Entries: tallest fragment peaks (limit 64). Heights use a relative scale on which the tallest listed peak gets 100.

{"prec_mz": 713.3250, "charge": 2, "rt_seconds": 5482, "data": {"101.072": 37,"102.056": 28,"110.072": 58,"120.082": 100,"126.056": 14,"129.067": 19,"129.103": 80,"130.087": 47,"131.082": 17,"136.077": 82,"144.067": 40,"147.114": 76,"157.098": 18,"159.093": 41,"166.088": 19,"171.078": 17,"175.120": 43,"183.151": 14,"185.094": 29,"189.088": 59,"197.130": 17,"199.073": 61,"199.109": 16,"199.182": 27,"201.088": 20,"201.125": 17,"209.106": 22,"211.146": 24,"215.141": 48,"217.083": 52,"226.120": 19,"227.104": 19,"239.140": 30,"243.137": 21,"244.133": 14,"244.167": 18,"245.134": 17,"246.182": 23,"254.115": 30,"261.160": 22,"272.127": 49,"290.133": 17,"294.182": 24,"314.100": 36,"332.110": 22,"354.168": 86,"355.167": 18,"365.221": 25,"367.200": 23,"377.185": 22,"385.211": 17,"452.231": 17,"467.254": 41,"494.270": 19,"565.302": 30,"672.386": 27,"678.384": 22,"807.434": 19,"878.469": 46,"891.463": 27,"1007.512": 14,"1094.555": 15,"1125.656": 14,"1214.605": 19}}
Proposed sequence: DTDSEAEIAEAFK [99%]
Mods: none; Precursor mass error: +3.3 ppm; Cleavages seen: 11 of 12; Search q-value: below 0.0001; Organism: Candida albicans
Ions assigned:
| m/z | ion |
|---|---|
| 120.082 | F immonium |
| 129.103 | y1-H2O |
| 147.114 | y1 |
| 199.073 | b2-H2O |
| 189.088 | a2 |
| 217.083 | b2 |
| 272.127 | internal-AEA |
| 130.087 | y1-NH3 |
| 878.469 | y8 |
| 314.100 | b3-H2O |
| 254.115 | internal-AEA-H2O |
| 565.302 | y5 |
| 102.056 | E immonium |
| 365.221 | y3 |
| 294.182 | y2 |
| 332.110 | b3 |
| 678.384 | y6 |
| 807.434 | y7 |
| 494.270 | y4 |
| 385.211 | internal-AEIA |
| 1094.555 | y10 |
| 1007.512 | y9 |

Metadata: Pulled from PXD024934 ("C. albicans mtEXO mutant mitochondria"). Sample origin: Candida albicans. Experimental condition: material: isolated mitochondria; extract: FASP trypsin digest. Enzyme used for proteolysis: trypsin. Spectra from LTQ Orbitrap Elite, fragmentation method HCD.